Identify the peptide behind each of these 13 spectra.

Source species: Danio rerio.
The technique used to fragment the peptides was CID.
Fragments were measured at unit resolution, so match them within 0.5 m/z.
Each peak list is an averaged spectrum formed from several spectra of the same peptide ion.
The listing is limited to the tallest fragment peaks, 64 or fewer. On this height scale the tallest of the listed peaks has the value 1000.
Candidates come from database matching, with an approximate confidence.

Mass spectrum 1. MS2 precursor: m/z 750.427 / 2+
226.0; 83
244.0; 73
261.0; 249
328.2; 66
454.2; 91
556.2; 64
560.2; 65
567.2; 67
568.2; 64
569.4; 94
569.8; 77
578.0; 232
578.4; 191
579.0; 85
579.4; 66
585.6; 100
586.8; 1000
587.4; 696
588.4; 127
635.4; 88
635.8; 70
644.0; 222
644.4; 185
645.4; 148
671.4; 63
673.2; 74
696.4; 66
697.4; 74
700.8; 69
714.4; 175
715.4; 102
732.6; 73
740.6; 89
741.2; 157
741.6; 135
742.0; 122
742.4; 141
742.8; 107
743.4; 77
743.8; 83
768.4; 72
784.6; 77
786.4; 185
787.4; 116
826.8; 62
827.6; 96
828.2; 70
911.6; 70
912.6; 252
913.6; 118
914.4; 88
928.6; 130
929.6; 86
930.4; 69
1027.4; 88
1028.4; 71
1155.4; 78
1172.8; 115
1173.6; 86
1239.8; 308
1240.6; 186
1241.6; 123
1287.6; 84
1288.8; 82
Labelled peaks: y2 +NK 261.0; y6 714.4; y7 +I 827.6; y8 +T 928.6; y10 +PF 1172.8; y10++ 586.8; y11 +D 1287.6; y11++ 644.4; b3 +VID 328.2; b7 786.4; b11 1239.8; y5-NH3 569.4; y6-H2O 696.4; y6-NH3 697.4; y8-NH3 911.6; b7-H2O 768.4; parent-H2O++ 741.6; y6 isotope 715.4; b7 isotope 787.4; y8 isotope 929.6
Interpretation: VIDPFTIKPLDNK (0.99)
PTMs: none
Cleavages seen: 6 of 12

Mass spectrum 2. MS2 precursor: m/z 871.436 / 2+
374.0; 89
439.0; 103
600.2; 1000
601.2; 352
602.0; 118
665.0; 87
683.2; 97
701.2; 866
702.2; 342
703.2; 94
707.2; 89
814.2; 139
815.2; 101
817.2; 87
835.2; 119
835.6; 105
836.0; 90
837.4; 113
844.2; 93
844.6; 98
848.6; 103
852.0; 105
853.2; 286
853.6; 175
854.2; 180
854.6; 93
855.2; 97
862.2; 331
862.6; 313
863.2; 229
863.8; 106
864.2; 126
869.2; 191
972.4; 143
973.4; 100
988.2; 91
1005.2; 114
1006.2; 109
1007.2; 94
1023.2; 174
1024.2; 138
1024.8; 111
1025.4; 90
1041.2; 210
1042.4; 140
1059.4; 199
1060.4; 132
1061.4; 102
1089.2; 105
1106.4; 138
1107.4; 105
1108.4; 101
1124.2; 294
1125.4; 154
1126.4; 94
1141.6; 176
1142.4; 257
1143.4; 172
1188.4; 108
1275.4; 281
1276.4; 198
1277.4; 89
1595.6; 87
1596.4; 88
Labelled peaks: y3 +QVK 374.0; y5 +PE 600.2; y6 +T 701.2; y7 +L 814.2; y9 +TG 972.4; y10 +S 1059.4; y11 +E 1188.4; y12 +S 1275.4; b10 1041.2; b11 +T 1142.4; b15 1595.6; b8-H2O 853.2; a4 439.0; b6 or y6-H2O 683.2; parent-H2O++ 862.2; y5 isotope 601.2; y6 isotope 702.2; y9 isotope 973.4; y10 isotope 1060.4; b11 isotope 1143.4; y12 isotope 1276.4; b15 isotope 1596.4
Interpretation: YFGVSESTGLTPEQVK (0.99)
PTMs: none
Cleavages seen: 9 of 15

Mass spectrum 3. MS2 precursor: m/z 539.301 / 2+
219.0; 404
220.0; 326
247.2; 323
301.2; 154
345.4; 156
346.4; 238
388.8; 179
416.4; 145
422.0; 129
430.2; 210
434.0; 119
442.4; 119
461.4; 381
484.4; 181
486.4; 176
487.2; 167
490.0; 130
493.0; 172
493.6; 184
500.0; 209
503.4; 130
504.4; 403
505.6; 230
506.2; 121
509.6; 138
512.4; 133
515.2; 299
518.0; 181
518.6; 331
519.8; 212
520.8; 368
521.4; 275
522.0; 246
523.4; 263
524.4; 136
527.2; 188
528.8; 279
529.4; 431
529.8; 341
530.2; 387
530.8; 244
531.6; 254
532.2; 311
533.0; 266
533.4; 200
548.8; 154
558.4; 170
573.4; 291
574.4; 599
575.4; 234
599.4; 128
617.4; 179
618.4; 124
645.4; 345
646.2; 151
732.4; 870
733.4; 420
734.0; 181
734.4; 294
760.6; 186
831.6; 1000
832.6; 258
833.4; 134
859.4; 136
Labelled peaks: y4 461.4; y5 +L 574.4; y6 +A 645.4; y7 +S 732.4; y8 +V 831.6; y9++ +F 490.0; b2 +VF 247.2; b5 +VSA 504.4; b6 +L 617.4; b5-H2O 486.4; b6-H2O 599.4; y3 or b3 346.4; y5 isotope 575.4; y7 isotope 733.4; y8 isotope 832.6
Interpretation: VFVSALDQAK (0.99)
PTMs: none
Cleavages seen: 6 of 9

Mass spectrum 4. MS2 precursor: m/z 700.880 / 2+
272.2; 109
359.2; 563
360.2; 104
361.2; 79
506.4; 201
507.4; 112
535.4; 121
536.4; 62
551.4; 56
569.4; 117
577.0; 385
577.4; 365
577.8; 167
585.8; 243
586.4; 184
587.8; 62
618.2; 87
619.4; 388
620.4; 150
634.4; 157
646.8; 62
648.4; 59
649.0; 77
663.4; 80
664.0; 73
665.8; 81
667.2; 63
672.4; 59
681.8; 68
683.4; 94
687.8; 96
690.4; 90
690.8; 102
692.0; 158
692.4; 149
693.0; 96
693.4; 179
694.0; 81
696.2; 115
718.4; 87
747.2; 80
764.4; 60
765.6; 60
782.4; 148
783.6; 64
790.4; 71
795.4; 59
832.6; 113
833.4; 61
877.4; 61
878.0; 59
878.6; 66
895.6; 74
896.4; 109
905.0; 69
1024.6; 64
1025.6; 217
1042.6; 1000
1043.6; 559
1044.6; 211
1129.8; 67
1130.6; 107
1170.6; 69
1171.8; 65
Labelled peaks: y2 +PR 272.2; y4 +FS 506.4; y5 +L 619.4; y6 +V 718.4; y7 +N 832.6; y9 +PL 1042.6; y10 +Q 1170.6; y10++ 585.8; b5 569.4; b6 +N 683.4; b7 +V 782.4; b8 +L 895.6; y10-H2O++ 577.0; b5-H2O 551.4; b7-H2O 764.4; b8-NH3 878.6; y3 or b3 359.2; b9-NH3 or y9-NH3 1025.6; parent-H2O++ 692.0; y5 isotope 620.4; b7 isotope 783.6; y7 isotope 833.4; y9 isotope 1043.6
Interpretation: TEQPLNVLFSPR (0.99)
PTMs: none
Cleavages seen: 7 of 11

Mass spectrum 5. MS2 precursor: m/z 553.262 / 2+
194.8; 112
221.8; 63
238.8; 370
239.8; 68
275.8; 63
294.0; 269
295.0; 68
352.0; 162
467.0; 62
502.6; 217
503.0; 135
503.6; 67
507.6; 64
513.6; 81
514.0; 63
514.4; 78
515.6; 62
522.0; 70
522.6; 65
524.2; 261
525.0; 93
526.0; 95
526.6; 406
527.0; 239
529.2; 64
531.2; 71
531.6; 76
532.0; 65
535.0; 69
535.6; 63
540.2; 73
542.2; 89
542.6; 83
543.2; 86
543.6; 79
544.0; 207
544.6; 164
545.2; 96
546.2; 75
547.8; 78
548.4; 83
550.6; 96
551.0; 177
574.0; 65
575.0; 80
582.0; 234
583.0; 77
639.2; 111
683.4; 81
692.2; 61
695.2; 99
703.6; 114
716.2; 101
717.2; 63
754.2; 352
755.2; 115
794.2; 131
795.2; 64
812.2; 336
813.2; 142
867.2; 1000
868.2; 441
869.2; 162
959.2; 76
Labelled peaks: y2 +FK 294.0; y4 +TE 524.2; y5 +D 639.2; y6 +D 754.2; y7 +L 867.2; y8++ +H 502.6; b2 +TH 238.8; b3 +L 352.0; b4 +D 467.0; b5 +D 582.0; b7 +TE 812.2; b8 +F 959.2; b7-H2O 794.2; parent-H2O++ 544.0; b5 isotope 583.0; y6 isotope 755.2; b7-H2O isotope 795.2; b7 isotope 813.2; y7 isotope 868.2
Interpretation: THLDDTEFK (0.99)
PTMs: none
Cleavages seen: 7 of 8

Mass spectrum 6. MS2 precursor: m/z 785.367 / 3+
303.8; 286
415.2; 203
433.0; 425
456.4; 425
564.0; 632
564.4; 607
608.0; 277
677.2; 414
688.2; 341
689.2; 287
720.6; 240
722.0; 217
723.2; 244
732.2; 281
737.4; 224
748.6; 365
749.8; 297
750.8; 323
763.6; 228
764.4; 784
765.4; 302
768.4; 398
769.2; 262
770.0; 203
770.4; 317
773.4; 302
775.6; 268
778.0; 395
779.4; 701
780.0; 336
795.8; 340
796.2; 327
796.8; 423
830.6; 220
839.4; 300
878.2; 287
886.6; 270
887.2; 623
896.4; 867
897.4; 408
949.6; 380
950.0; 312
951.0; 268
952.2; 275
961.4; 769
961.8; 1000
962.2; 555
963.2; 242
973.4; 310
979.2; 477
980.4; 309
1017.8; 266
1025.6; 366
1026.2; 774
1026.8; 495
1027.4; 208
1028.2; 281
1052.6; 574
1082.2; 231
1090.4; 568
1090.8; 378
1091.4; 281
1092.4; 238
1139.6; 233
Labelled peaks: y3 +EER 433.0; y4 +M 564.0; y5 +L 677.2; y6 +S 764.4; y8 +SQ 979.2; y9 +C(cam) 1139.6; y13++ 720.6; y17++ 950.0; y18++ +R 1028.2; b4 456.4; b7 +PSQ 768.4; b13++ 688.2; b14++ +S 732.2; b15++ +Q 795.8; b16++ +S 839.4; b17++ +L 896.4; b18++ +M 961.8; b19++ +E 1026.2; b20++ +E 1090.4; y3-H2O 415.2; parent-H2O+++ 779.4; y6 isotope 765.4
Interpretation: SVLRPSQFGGADC(cam)SQSLMEER (0.99)
PTMs: carbamidomethylation on C13
Cleavages seen: 13 of 20

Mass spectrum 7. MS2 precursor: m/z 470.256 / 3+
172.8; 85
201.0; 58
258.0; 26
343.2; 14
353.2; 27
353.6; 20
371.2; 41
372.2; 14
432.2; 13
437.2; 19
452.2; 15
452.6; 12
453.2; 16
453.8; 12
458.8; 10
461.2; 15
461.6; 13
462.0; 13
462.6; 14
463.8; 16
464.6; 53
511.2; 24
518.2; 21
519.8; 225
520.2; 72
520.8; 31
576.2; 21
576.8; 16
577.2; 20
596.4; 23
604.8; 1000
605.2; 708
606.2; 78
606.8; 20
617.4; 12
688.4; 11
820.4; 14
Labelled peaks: y4 518.2; y9++ 519.8; y10++ +L 576.2; y11++ +G 604.8; b2 +SL 201.0; b3 +G 258.0; b4 +L 371.2; b4-H2O 353.2; a2 172.8; b4 isotope 372.2
Interpretation: SLGLVNHAVEQNK (0.99)
PTMs: none
Cleavages seen: 4 of 12

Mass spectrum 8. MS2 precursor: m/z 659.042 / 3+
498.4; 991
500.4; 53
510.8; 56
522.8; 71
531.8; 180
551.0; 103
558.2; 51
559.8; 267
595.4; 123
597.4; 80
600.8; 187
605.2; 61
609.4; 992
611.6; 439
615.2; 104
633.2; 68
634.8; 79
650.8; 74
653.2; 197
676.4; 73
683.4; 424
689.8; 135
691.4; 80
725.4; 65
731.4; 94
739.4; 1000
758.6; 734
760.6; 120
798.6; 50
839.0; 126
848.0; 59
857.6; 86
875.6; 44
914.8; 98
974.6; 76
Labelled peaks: y4 498.4; y5 +L 611.6; y6 +F 758.6; y7 +V 857.6; y8 +G 914.8; y16++ 839.0; b9 875.6; b10 +V 974.6; b13++ +SGV 609.4; b15++ +FL 739.4; y10++ or b12-H2O++ 551.0; b12++ or y16+++ 559.8; parent-H2O+++ 653.2
Interpretation: VAQPGDHVAVSGVFLPLLR (0.90)
PTMs: none
Cleavages seen: 8 of 18

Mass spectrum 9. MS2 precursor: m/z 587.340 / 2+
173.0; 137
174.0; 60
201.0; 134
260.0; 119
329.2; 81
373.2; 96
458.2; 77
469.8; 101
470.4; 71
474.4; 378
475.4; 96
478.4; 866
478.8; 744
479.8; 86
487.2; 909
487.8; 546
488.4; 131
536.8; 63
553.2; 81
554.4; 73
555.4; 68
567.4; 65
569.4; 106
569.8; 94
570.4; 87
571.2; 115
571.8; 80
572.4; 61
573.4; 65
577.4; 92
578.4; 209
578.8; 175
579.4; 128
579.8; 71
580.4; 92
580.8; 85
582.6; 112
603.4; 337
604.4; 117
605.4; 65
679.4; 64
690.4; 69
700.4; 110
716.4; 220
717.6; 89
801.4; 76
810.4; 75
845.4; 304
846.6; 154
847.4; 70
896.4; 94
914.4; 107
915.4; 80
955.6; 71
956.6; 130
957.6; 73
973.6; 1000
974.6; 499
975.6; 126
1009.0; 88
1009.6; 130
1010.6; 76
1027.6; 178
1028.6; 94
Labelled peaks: y2 +LK 260.0; y3 +L 373.2; y4 +T 474.4; y5 +E 603.4; y6 +L 716.4; y7 +E 845.4; y8 +Q 973.6; y8++ 487.2; y9++ +V 536.8; b2 +TV 201.0; b3 +Q 329.2; b4 +E 458.2; b5 +L 571.2; b6 +E 700.4; b7 +T 801.4; b8 +L 914.4; b9 +L 1027.6; y8-H2O 955.6; y8-H2O++ 478.4; b5-H2O 553.2; b8-H2O 896.4; b9-H2O 1009.6; a2 173.0; parent-H2O++ 578.4; y4 isotope 475.4; y5 isotope 604.4; y6 isotope 717.6; y7 isotope 846.6; b8 isotope 915.4; y8 isotope 974.6; b9 isotope 1028.6
Interpretation: TVQELETLLK (0.99)
PTMs: none
Cleavages seen: 9 of 9

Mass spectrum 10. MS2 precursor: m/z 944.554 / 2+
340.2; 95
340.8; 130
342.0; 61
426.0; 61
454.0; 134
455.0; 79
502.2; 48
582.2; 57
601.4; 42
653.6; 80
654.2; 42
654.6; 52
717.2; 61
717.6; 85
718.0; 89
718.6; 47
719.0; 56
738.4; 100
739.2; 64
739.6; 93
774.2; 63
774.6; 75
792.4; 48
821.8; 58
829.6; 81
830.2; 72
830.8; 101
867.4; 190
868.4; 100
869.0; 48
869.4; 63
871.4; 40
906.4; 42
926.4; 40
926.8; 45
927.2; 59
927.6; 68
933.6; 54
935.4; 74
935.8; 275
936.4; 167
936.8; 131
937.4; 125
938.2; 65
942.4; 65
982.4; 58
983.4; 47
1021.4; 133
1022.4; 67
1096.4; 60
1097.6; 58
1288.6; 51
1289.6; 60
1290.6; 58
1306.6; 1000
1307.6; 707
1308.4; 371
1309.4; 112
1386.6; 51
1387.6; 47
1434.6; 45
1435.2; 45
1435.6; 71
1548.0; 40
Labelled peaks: y4 502.2; y5 +V 601.4; y6 +H 738.4; y7 +E 867.4; y8 +D 982.4; y9 +N 1096.4; y11 +PI 1306.6; y11++ 653.6; y12 +K 1434.6; y12++ 718.0; b3 +VLQ 340.8; b4 +L 454.0; b5 +K 582.2; b7 +PI 792.4; b8 +N 906.4; b9 +D 1021.4; b12 +EHV 1386.6; y11-H2O 1288.6; y11-NH3 1289.6; y14-H2O++ 829.6; parent-H2O++ 935.4; parent-NH3++ 936.4; y7 isotope 868.4; b9 isotope 1022.4; y11-NH3 isotope 1290.6; y11 isotope 1307.6; b12 isotope 1387.6
Interpretation: VLQLKPINDEHVTIIR (0.99)
PTMs: none
Cleavages seen: 9 of 15

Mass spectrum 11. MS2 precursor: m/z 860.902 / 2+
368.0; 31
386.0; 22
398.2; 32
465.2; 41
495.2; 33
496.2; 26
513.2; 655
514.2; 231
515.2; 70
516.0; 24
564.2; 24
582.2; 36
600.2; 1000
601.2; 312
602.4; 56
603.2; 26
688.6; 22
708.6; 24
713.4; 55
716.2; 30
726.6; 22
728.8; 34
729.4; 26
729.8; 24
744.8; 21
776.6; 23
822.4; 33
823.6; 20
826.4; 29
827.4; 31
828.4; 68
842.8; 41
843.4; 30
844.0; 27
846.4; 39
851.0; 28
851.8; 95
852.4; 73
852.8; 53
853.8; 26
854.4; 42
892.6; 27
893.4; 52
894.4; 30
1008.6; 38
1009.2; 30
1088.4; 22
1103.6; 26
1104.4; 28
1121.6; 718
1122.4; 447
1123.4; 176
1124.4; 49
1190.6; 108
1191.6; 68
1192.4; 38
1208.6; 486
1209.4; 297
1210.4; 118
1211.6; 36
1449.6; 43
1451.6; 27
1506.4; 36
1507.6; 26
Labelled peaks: y6 513.2; y7 +S 600.2; y8 +L 713.4; y9 +D 828.4; y14++ 728.8; b6 822.4; b7 +A 893.4; b8 +D 1008.6; b9 +L 1121.6; b10 +S 1208.6; b13 +PGS 1449.6; y5-H2O 398.2; y6-H2O 495.2; y7-H2O 582.2; b9-H2O 1103.6; b10-H2O 1190.6; parent-H2O++ 851.8; y6 isotope 514.2; y7 isotope 601.2; b6 isotope 823.6; b7 isotope 894.4; b9 isotope 1122.4; b10-H2O isotope 1191.6; b10 isotope 1209.4
Interpretation: TYFSHWADLSPGSGPV (0.99)
PTMs: none
Cleavages seen: 7 of 15

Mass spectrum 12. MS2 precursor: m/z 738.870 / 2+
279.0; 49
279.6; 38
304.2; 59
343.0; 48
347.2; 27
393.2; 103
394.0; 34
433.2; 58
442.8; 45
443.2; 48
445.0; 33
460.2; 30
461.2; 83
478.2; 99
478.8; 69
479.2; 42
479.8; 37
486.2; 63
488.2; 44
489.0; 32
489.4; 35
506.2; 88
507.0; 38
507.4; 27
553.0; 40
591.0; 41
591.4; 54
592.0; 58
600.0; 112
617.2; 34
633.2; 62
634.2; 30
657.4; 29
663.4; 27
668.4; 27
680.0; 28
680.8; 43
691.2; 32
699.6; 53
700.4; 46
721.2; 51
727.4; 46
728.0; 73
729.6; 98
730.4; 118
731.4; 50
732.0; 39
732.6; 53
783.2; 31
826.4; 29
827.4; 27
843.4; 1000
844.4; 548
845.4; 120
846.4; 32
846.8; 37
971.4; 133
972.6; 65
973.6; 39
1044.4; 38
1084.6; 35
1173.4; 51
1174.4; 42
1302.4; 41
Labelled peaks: y2 +ER 304.2; y3 +E 433.2; y5 +AE 633.2; y7 +PI 843.4; y8 +K 971.4; y9 +L 1084.6; y10++ +N 600.0; b2 +YD 279.0; b3 +N 393.2; b4 +L 506.2; b9 1044.4; b4-H2O 488.2; b5-NH3 617.2; a4 478.2; parent-H2O++ 729.6; y8 isotope 972.6
Interpretation: YDNLKPIAEEER (0.99)
PTMs: none
Cleavages seen: 7 of 11

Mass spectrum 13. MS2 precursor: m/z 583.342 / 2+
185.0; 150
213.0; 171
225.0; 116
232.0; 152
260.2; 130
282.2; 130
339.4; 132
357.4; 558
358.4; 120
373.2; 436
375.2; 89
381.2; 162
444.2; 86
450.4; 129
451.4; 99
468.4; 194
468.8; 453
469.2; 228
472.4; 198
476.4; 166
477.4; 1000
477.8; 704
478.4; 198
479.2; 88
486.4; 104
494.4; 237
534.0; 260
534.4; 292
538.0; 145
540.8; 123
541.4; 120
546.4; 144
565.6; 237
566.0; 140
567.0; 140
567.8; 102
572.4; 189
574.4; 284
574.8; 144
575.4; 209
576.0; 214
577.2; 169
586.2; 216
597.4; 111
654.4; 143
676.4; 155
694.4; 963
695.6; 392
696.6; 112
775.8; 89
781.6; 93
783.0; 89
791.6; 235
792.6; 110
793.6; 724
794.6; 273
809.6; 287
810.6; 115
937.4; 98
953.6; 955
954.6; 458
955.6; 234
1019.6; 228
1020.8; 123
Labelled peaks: y2 +IK 260.2; y3 +P 357.4; y4 +H 494.4; y6 +LS 694.4; y7 +V 793.6; y8 +C(cam) 953.6; y8++ 477.4; y9++ +I 534.0; b3 +VIC(cam) 373.2; b4 +V 472.4; b7 +LSH 809.6; b9 +PI 1019.6; y4-H2O 476.4; b6-H2O 654.4; b7-H2O 791.6; parent-H2O++ 574.4; y3 isotope 358.4; y6 isotope 695.6; b7-H2O isotope 792.6; y7 isotope 794.6; b7 isotope 810.6; y8 isotope 954.6
Interpretation: VIC(cam)VLSHPIK (0.99)
PTMs: carbamidomethylation on C3
Cleavages seen: 8 of 9